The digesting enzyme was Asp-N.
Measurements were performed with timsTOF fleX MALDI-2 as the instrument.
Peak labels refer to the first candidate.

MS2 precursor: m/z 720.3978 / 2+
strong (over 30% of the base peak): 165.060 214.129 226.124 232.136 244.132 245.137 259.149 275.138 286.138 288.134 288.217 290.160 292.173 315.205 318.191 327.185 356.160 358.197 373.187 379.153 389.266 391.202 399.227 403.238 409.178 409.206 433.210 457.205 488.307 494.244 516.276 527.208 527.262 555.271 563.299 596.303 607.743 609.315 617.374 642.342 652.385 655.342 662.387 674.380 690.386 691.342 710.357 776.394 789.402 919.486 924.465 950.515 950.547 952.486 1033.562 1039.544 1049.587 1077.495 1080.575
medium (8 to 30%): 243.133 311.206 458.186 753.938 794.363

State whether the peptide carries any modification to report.
No, none.

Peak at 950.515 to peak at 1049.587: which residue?
Peak-to-peak difference 99.072; matches valine (V), residue mass 99.068.

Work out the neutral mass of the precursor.
1438.781 Da, i.e. (m/z − 1.00728) × 2.

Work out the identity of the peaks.
y4 = 488.307, y8 = 950.515, y9 = 1049.587, b2 = 244.132, b3 = 391.202, b7 = 789.402, b8 = 952.486, b9 = 1080.575, y2-H2O = 243.133, b3-H2O = 373.187

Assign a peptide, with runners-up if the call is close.
DKFVEGLYKVEL - firm, 99%